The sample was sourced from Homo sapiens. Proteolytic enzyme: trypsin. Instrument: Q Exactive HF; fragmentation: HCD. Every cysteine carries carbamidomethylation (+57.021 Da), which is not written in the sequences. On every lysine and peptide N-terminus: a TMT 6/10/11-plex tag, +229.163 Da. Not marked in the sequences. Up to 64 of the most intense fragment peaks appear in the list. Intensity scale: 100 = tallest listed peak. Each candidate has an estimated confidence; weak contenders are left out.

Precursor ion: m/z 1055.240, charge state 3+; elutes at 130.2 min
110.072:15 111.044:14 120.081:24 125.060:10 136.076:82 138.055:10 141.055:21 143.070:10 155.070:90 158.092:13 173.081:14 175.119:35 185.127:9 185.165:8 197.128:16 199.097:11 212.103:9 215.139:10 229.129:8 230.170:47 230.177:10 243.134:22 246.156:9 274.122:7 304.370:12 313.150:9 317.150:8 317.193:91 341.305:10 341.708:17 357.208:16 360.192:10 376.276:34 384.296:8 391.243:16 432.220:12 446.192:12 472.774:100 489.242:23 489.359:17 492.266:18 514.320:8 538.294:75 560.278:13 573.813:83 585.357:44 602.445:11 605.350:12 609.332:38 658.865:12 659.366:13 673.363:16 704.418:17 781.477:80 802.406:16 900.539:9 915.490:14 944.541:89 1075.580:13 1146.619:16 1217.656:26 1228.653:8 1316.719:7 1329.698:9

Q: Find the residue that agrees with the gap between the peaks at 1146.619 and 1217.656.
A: The gap comes to 71.037. The residue that fits is alanine (A), residue mass 71.037.

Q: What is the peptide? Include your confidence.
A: VGAGAPVYMAAVLEYLTAEILELAGN[Deamidated]AAR (confidence 99%)

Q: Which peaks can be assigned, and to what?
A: 136.076: imm Y | 158.092: y1-NH3+ | 175.119: y1+ | 185.127: int. LA | 197.128: int. PV | 215.139: int. LT | 229.129: y2-NH3+ | 230.170: cleaved tag | 243.134: int. LE | 246.156: y2+ | 274.122: int. MAA | 317.193: y3+ | 360.192: int. PVY | 432.220: y4+ | 489.242: y5+ | 514.320: b4+ | 560.278: y6+ | 585.357: b5+ | 673.363: y7+ | 781.477: b7+ | 802.406: y8+ | 915.490: y9+ | 944.541: b8+ | 1075.580: b9+ | 1146.619: b10+ | 1217.656: b11+ | 1228.653: y12+ | 1316.719: b12+ | 1329.698: y13+

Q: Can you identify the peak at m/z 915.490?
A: m/z 915.490 corresponds to y9+, i.e. the last 9 residues (LELAGNAAR), charge 1+.

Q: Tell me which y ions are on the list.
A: y1, y2, y3, y4, y5, y6, y7, y8, y9, y12 and y13.